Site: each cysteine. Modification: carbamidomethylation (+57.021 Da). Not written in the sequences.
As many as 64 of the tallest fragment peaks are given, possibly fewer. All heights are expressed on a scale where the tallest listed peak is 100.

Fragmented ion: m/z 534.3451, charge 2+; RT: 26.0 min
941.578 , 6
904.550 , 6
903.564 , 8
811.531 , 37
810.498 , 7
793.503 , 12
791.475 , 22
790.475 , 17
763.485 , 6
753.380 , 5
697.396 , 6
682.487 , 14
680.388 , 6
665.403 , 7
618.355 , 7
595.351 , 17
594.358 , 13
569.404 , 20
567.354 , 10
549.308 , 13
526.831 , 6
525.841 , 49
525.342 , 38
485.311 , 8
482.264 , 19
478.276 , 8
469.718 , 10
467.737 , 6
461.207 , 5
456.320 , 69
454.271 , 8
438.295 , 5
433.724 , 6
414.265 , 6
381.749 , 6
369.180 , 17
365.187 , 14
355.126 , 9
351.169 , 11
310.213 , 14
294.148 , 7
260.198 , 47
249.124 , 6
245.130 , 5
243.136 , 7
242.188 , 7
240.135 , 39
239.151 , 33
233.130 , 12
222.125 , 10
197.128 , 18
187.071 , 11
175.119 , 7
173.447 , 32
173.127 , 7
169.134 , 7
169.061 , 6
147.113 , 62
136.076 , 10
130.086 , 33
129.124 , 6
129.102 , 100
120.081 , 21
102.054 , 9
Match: QKELLPVIK
Conf.: secure
Could also be: none close
Mods: none
Molecular formula: C50H90N12O13
Calculated monoisotopic mass: 1066.6750 Da
Mass error: +0.6 ppm
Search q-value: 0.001
Organism: Fusobacterium nucleatum
Precursor neutral mass: 1066.676 Da
Order not shown by the fragments: Q1-K2, P6-V7
Peaks accounted for: 147.113 is y1, 260.198 is y2, 456.320 is y4, 569.404 is y5, 682.487 is y6, 811.531 is y7, 129.102 is y1-H2O, 130.086 is y1-NH3, 242.188 is y2-H2O, 239.151 is b2-H2O, 240.135 is b2-NH3, 369.180 is b3-NH3, 482.264 is b4-NH3, 594.358 is b5-H2O, 595.351 is b5-NH3, 791.475 is b7-NH3, 903.564 is b8-H2O, 904.550 is b8-NH3, 525.342 is prec-H2O^2, 169.134 is internal PV-CO, 197.128 is internal PV, 243.136 is internal EL, 310.213 is internal LPV, 102.054 is imm. E, 525.841 is prec-H2O^2 M+1

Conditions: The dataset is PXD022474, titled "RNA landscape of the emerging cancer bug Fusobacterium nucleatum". Derived from Fusobacterium nucleatum subsp. nucleatum ATCC 23726. The proteins were cleaved with trypsin. Precursors were fragmented using HCD; instrument: Orbitrap Fusion.